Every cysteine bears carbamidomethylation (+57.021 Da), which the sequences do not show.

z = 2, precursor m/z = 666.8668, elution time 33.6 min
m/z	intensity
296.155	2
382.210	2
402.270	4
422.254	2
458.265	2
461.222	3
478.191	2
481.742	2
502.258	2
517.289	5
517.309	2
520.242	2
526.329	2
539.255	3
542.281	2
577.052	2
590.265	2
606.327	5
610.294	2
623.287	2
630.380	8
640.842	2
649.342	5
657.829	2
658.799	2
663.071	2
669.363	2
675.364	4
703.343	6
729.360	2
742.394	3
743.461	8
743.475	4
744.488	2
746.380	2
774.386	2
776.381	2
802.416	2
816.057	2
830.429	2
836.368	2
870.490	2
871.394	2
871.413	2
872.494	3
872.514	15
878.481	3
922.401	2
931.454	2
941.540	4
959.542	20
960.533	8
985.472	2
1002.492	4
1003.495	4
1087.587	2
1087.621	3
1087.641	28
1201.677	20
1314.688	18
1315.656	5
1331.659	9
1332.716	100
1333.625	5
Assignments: 1332.716 precursor, 1087.641 y10, 959.542 y9, 1201.677 y11, 872.514 y8, 630.380 y6, 743.461 y7, 703.343 b6, 517.289 y5, 1003.495 b9 13C, 941.540 y9-H2O, 1002.492 b9, 402.270 y4, 461.222 b4, 985.472 b9-NH3, 931.454 b8, 590.265 b5
Best hit: MNKSELIDAIAK
Confidence: almost certain, 99%
Calculated monoisotopic mass: 1331.7119 Da
Mass error: +5.4 ppm
Explained intensity: 63%
Bond coverage: 9 of 11
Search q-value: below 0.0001
Protein match: HU family DNA-binding protein (D1631_06595, A0A3M7L9K9)
Residues: 1-12
Organism: Chryseobacterium nematophagum
Observed mass: 1331.719 Da
Residues the ladder does not order: I10-K12

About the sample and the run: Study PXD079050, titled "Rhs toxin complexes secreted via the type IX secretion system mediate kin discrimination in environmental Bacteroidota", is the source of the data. Material from Chryseobacterium nematophagum was analysed. Sample conditions: material: culture supernatant (secreted proteins); time: overnight culture; extract: TCA precipitation. The protease here was trypsin. Data were collected on timsTOF HT.